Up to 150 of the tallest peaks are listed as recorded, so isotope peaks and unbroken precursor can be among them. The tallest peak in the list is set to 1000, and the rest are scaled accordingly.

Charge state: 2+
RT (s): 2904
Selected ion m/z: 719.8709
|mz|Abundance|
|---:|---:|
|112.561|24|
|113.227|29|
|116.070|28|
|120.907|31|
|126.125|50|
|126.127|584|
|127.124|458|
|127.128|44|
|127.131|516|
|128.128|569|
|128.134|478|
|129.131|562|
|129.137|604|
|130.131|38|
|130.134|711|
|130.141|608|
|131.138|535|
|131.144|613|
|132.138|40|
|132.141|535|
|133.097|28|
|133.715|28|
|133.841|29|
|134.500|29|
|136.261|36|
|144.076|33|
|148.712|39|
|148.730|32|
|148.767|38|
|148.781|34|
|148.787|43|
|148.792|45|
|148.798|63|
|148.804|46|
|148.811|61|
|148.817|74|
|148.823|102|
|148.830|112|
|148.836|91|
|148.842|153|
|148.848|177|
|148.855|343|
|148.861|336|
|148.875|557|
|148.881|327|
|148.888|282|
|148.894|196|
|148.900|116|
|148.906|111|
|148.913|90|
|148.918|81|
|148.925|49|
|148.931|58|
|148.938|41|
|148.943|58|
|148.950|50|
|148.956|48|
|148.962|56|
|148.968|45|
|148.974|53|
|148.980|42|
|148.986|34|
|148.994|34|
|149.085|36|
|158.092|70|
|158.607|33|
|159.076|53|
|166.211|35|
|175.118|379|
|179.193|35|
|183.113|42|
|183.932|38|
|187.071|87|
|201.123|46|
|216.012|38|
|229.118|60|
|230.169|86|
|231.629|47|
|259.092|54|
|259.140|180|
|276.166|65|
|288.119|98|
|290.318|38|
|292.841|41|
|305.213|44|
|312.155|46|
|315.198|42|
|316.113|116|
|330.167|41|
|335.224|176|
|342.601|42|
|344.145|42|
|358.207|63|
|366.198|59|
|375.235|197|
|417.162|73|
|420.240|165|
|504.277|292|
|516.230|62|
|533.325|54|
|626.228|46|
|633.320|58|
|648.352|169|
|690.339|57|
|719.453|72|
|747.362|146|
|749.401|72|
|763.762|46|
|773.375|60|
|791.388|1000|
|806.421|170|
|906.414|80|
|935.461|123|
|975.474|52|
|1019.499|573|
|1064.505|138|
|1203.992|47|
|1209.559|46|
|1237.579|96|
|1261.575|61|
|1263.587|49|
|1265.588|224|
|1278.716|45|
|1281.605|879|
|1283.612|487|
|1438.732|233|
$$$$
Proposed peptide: (tmtpro)-DLDTGEEVTR
Match probability: 0.99
Competing matches: -
Calculated monoisotopic mass: 1437.7272 Da
Protein match: Tubulin--tyrosine ligase-like protein 12 (Ttll12, Q3UDE2)
Organism: Mus musculus
Order not shown by the fragments: none
Marked peaks:
y7	791.388
reporter ion	130.134
reporter ion	131.144
reporter ion	130.141
reporter ion	129.137
reporter ion	126.127
y9	1019.499
reporter ion	128.128
reporter ion	129.131
reporter ion	131.138
reporter ion	132.141
reporter ion	127.131
reporter ion	128.134
reporter ion	127.124
y1	175.118
y4	504.277
precursor	1438.732
y3	375.235
y2-17	259.140
b5	806.421
b3	648.352
b1	420.240
b7	1064.505
b6	935.461
internal GEE	316.113
internal TGE	288.119
y8	906.414
internal TGEE	417.162
b4	749.401
y1-17	158.092
y2	276.166
y3-17	358.207
y7-18	773.375
y5	633.320
y6	690.339
b2	533.325
reporter ion	126.125
internal LDT-18	312.155
reporter ion	127.128
tag ion	305.213
internal LDT	330.167
reporter ion	132.138
reporter ion	130.131

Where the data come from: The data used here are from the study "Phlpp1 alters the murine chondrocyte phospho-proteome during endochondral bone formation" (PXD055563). Sample species: Mus musculus. Conditions of this sample: material: chondrocytes; extract: total protein (unenriched); fraction: 05. Protein cleavage by trypsin. Tandem mass spectra were obtained on Orbitrap Fusion Lumos.